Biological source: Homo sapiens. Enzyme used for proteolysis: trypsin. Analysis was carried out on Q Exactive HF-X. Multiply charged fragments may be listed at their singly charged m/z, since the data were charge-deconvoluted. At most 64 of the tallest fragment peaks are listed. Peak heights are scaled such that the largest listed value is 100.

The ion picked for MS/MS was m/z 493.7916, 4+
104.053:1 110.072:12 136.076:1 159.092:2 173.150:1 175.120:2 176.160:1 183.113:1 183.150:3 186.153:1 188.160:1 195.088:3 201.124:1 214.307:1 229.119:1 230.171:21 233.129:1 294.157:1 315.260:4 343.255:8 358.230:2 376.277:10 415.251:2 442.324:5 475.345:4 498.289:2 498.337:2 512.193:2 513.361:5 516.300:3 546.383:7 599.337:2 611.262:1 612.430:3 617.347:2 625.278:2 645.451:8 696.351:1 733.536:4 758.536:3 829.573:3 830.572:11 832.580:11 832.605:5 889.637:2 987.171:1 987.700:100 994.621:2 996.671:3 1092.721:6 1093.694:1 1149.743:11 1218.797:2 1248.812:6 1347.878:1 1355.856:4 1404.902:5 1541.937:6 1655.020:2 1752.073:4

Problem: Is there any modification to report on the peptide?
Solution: Yes, namely a TMT 6/10/11-plex tag on K13 and a TMT 6/10/11-plex tag on K14.

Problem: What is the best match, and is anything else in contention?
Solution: IDAMHGVVGPYVK[TMT6plex]K[TMT6plex] (confidence 99%)

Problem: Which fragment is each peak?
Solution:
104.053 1 immonium M
110.072 12 immonium H
136.076 1 immonium Y
159.092 2 unknown
173.150 1 unknown
175.120 2 unknown
176.160 1 unknown
183.113 1 unknown
183.150 3 unknown
186.153 1 unknown
188.160 1 unknown
195.088 3 unknown
201.124 1 a2+
214.307 1 unknown
229.119 1 b2+
230.171 21 whole tag
233.129 1 unknown
294.157 1 HGV internal
315.260 4 unknown
343.255 8 unknown
358.230 2 unknown
376.277 10 y1+
415.251 2 unknown
442.324 5 unknown
475.345 4 unknown
498.289 2 unknown
498.337 2 y4++
512.193 2 unknown
513.361 5 unknown
516.300 3 unknown
546.383 7 unknown
599.337 2 unknown
611.262 1 unknown
612.430 3 unknown
617.347 2 unknown
625.278 2 b6+
645.451 8 unknown
696.351 1 unknown
733.536 4 y2+
758.536 3 unknown
829.573 3 unknown
830.572 11 unknown
832.580 11 unknown
832.605 5 y3+
889.637 2 unknown
987.171 1 unknown
987.700 100 unknown
994.621 2 unknown
996.671 3 unknown
1092.721 6 y5+
1093.694 1 unknown
1149.743 11 y6+
1218.797 2 unknown
1248.812 6 y7+
1347.878 1 y8+
1355.856 4 unknown
1404.902 5 y9+
1541.937 6 unknown
1655.020 2 unknown
1752.073 4 unknown

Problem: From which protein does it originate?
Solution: Phosphoglucomutase-1 (PGM1, P36871), residues 222 to 235.

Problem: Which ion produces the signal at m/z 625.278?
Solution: The m/z 625.278 peak is b6+, meaning the first 6 residues (IDAMHG), charge 1+.